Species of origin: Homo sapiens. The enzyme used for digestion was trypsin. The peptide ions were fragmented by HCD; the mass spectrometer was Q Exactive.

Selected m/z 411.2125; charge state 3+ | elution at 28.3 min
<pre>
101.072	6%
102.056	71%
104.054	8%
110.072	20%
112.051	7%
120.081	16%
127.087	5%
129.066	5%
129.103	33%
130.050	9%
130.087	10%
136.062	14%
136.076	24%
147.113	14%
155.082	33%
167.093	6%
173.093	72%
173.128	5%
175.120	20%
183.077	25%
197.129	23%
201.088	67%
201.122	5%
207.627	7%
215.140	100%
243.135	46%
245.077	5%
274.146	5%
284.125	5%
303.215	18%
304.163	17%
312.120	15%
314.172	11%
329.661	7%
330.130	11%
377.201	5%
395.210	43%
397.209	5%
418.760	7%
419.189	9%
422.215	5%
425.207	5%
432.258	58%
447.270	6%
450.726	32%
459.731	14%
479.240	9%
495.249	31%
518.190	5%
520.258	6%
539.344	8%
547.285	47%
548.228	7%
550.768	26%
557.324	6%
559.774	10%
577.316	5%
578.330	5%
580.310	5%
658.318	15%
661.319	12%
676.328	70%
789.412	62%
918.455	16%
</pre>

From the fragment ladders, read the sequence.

The precursor, m/z 411.2125 with charge state 3+, has neutral mass 1230.616 Da.

y ladder, read from the C-terminal end, beginning with water plus a proton (19.018):
y1 147.113: +128.095 = K
y2 303.215: +156.102 = R
y3 432.258: +129.043 = E
y4 547.285: +115.027 = D
y5 676.328: +129.043 = E
y6 789.412: +113.084 = L/I
y7 918.455: +129.043 = E
Going from the last y ion to the whole peptide (MH+): 313.17 = a stretch of undetermined residues

b series read N-terminus first; origin at a proton (1.007):
b2 243.135: +242.128 = a gap that could be E + L/I, or K + N
b3 314.172: +71.037 = A

Partial sequence: <242.128>AELEDERK. L stands for leucine or isoleucine, which have the same mass.

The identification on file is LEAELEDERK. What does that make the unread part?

242.128: LE, 242.127 by calculation
The whole peptide comes to 1230.609 Da, against 1230.616 measured.

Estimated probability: 0.99
Peak assignments:
102.056: immonium E
129.103: y1-H2O
130.087: y1-NH3
147.113: y1
173.093: int EA-CO
183.077: int EA-H2O
201.088: int EA
207.627: y3-H2O²⁺
215.140: a2
243.135: b2
245.077: int ED
274.146: y4²⁺
303.215: y2
312.120: int EAE-H2O
314.172: b3
329.661: y5-H2O²⁺
330.130: int EAE
395.210: y6²⁺
425.207: b4-H2O
432.258: y3
450.726: y7-H2O²⁺
459.731: y7²⁺
495.249: y8²⁺
547.285: y4
550.768: y9-H2O²⁺
559.774: y9²⁺
658.318: y5-H2O
676.328: y5
789.412: y6
918.455: y7